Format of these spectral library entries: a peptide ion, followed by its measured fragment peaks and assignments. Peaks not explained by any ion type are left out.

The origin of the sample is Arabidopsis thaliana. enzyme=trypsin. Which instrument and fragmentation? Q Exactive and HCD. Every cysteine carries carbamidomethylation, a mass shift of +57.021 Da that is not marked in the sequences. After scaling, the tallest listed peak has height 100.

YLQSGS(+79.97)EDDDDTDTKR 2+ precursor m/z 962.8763
175.119 11 y1
198.087 2 int. QS-18
216.098 2 int. QS
242.149 3 int. LQ
249.160 19 a2
277.155 9 b2
303.213 4 y2
404.261 10 y3
405.213 8 b3
492.243 3 b4
519.288 2 y4
620.336 10 y5
668.265 2 y12-98^2
711.785 7 y13-98^2
735.362 8 y6
775.817 7 y14-98^2
776.311 8 y14-98^2 isotope
815.799 5 y14-18^2
816.291 10 y14-17^2
832.358 5 y15-98^2
850.384 5 y7
862.352 1 b8-98
881.344 3 y15^2
913.887 100 p-98^2
947.402 1 y8-18
953.869 8 p-18^2
960.331 2 b8
965.419 7 y8
1080.445 9 y9
1190.385 2 b10
1209.491 6 y10
1278.511 2 y11-98
1305.408 2 b11
1335.529 11 y12-98
1376.492 1 y11
1422.564 19 y13-98
1433.515 2 y12
1520.538 7 y13
1550.609 4 y14-98
1631.568 3 y14-17
Probability: 99%